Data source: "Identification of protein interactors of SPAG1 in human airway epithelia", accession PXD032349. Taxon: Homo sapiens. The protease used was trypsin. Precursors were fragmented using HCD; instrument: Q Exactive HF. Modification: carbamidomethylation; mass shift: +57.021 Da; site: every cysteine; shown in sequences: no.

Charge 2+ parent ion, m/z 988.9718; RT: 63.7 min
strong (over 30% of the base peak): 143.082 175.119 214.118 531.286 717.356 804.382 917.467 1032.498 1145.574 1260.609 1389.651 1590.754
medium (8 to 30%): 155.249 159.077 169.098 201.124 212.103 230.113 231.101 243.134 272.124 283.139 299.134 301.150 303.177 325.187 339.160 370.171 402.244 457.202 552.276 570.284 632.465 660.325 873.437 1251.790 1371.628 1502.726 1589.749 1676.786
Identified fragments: y1 +R 175.119, y2 +Q 303.177, y3 +V 402.244, y4 +E 531.286, y5 +E 660.325, y7 +SG 804.382, y8 +L 917.467, y9 +D 1032.498, y10 +L 1145.574, y12 +ED 1389.651, y13 +L 1502.726, y14 +S 1589.749, y15 +S 1676.786, b2 +AA 143.082, b3 +A 214.118, b4 +S 301.150, b13 1260.609, y12-18 1371.628, b4-18 283.139, b5-18 370.171, b6-18 457.202, b7-18 570.284, int. AS 159.077, int. SL 201.124, int. AAS-18 212.103, int. AAS 230.113, int. LE 243.134, y14 isotope 1590.754
Proposed peptide: AAASSSLEDLDLSGEEVQR (99%)
Chemical formula: C80H133N23O35; Theoretical neutral mass: 1975.9334 Da; Cleavages seen: 16 of 18; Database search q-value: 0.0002; Measured neutral mass: 1975.929 Da